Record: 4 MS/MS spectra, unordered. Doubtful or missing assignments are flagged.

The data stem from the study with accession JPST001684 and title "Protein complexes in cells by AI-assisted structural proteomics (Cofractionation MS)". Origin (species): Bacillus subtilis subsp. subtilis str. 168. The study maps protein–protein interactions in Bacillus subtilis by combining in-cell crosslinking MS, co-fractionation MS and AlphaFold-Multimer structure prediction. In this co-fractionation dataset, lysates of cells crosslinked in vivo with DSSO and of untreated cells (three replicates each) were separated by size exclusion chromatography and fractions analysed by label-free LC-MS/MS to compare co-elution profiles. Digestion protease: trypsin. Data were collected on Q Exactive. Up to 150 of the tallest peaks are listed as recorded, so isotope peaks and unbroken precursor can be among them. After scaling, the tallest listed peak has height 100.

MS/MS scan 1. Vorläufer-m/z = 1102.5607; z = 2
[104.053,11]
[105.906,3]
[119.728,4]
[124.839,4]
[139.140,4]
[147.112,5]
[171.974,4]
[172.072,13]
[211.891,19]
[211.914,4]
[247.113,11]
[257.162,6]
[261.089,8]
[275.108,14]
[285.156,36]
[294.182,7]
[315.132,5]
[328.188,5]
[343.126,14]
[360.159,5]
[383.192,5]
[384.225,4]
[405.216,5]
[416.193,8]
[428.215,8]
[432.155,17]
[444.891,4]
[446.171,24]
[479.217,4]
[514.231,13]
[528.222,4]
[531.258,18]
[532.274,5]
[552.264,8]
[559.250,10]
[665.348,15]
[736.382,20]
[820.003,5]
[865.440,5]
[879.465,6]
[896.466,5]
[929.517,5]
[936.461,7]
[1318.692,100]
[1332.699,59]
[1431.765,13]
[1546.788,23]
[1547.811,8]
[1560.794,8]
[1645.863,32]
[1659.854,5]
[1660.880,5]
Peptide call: ME(me)NGIVDLPATLAEALEEFK
Confidence: likely
Marked peaks: 147.112 = y1, 294.182 = y2, 552.264 = y4, 665.348 = y5, 736.382 = y6, 865.440 = y7, 936.461 = y8, 1318.692 = y12, 1431.765 = y13, 1546.788 = y14, 1645.863 = y15, 275.108 = b2, 446.171 = b4, 559.250 = b5, 405.216 = y3-H2O, 247.113 = a2, 531.258 = a5, 172.072 = NG internal, 285.156 = NGI internal, 328.188 = IVD internal, 384.225 = NGIV internal, 428.215 = E(me)NGI internal, 104.053 = imm. M

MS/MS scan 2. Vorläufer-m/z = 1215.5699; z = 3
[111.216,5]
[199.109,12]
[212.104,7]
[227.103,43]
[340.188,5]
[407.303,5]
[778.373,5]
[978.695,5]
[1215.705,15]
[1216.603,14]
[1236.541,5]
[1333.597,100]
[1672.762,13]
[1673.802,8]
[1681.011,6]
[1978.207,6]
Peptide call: LSQDEIDALLNGTGSTLDEPEIPEVDDLSE(me)MER
Confidence: long shot
Lower-ranked matches: LSQDEIDALLNGTGSTLDEPEIPEVDDLSEME(me)R (long shot)
Marked peaks (best match): 778.373 = y6, 1236.541 = y10, 1333.597 = y11, 1672.762 = y14, 199.109 = EP-CO internal, 227.103 = EP internal, 340.188 = PEI internal

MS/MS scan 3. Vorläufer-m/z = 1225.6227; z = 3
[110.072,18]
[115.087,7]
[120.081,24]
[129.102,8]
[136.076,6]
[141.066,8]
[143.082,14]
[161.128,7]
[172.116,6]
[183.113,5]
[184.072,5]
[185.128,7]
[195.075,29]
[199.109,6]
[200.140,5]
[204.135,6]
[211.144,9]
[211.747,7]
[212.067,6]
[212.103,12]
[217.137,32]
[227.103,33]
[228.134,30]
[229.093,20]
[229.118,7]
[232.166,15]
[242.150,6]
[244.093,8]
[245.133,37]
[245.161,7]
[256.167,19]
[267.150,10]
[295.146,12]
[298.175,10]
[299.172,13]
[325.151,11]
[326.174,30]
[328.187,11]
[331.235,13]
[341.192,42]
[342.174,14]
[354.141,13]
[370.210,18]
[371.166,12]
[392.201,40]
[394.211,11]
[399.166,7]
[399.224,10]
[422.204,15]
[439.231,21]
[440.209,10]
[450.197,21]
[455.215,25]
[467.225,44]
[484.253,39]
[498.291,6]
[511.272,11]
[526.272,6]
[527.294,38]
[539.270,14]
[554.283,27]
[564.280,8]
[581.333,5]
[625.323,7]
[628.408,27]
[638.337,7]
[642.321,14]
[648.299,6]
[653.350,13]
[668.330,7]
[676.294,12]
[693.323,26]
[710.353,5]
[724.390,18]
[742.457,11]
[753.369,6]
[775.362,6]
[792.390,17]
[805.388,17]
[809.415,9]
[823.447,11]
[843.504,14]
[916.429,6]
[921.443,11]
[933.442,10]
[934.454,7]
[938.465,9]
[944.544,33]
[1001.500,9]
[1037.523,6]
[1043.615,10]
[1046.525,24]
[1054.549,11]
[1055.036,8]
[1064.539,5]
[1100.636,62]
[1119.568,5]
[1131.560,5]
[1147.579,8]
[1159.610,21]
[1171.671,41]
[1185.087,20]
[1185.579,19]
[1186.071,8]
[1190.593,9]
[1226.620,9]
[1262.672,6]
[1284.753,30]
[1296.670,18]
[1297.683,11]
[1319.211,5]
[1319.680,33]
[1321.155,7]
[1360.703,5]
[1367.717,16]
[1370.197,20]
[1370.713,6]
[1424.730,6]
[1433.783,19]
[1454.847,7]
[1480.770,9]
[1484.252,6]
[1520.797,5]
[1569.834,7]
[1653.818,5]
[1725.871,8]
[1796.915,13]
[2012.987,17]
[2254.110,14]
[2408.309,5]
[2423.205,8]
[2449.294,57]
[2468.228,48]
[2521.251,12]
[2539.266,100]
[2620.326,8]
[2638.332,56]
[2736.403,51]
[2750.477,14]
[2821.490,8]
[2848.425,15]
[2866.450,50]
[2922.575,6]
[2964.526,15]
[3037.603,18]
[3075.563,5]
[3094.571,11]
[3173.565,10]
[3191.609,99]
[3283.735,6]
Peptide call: unknown

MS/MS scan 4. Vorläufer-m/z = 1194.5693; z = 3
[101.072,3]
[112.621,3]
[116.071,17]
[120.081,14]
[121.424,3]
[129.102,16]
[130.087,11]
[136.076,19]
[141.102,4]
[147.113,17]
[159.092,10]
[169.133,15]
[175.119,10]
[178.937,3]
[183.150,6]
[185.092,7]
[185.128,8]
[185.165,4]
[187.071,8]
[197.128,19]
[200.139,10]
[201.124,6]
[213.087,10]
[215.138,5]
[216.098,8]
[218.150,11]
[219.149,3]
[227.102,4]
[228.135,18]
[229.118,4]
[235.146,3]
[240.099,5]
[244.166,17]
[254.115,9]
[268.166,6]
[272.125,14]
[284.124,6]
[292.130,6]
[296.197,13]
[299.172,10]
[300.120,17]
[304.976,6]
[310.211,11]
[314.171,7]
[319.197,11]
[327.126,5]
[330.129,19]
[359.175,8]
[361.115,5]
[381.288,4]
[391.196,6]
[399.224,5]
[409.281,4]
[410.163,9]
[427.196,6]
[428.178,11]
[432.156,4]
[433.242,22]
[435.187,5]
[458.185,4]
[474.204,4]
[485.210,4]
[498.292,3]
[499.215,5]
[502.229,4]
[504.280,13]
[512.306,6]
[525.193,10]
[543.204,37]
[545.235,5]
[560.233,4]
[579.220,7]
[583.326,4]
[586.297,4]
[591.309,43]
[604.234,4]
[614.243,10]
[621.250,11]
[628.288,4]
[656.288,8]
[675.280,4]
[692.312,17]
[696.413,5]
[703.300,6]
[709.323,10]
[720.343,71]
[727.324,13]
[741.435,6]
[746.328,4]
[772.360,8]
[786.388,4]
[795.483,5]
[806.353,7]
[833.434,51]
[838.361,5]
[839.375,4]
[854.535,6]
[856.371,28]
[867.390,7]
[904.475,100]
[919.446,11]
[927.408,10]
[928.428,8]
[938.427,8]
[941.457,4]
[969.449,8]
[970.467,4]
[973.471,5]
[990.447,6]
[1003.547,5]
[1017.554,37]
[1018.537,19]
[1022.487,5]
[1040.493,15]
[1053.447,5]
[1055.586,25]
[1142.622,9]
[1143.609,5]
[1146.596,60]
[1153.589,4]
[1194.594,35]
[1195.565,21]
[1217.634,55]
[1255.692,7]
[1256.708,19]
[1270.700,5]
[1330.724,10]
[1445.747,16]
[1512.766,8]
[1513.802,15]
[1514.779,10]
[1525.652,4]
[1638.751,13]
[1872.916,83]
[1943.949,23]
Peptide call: GEE[+14.0157]QYVFADC[+71.0371]AINIAPDSQDLAEIAIESANTAK
Confidence: long shot
Lower-ranked matches: GE[+14.0157]EQYVFADC[+71.0371]AINIAPDSQDLAEIAIESANTAK (long shot)
Marked peaks (best match): 147.113 = y1, 218.150 = y2, 319.197 = y3, 433.242 = y4, 504.280 = y5, 591.309 = y6, 720.343 = y7, 833.434 = y8, 904.475 = y9, 1017.554 = y10, 1146.596 = y11, 1217.634 = y12, 1330.724 = y13, 1445.747 = y14, 1872.916 = y18, 1943.949 = y19, 187.071 = b2, 330.129 = b3, 458.185 = b4, 621.250 = b5, 867.390 = b7, 938.427 = b8, 1053.447 = b9, 1525.652 = b13, 1638.751 = b14, 129.102 = y1-H2O, 130.087 = y1-NH3, 200.139 = y2-H2O, 201.124 = y2-NH3, 703.300 = b6-NH3, 185.092 = PD-CO internal, 185.128 = AI internal, 213.087 = PD internal, 216.098 = SQ internal, 228.135 = IN internal, 229.118 = DL internal, 254.115 = E[+14.0157]Q-H2O internal, 272.125 = E[+14.0157]Q internal, 284.124 = APD internal, 292.130 = QY internal, 299.172 = AIN internal, 300.120 = PDS internal, 314.171 = LAE internal, 359.175 = C[+71.0371]AI internal, 361.115 = ADC[+71.0371] internal, 391.196 = QYV internal, 428.178 = PDSQ internal, 432.156 = ADC[+71.0371]A internal, 435.187 = E[+14.0157]QY internal, 474.204 = DC[+71.0371]AI internal, 543.204 = PDSQD internal, 656.288 = PDSQDL internal, 101.072 = imm. Q, 120.081 = imm. F, 136.076 = imm. Y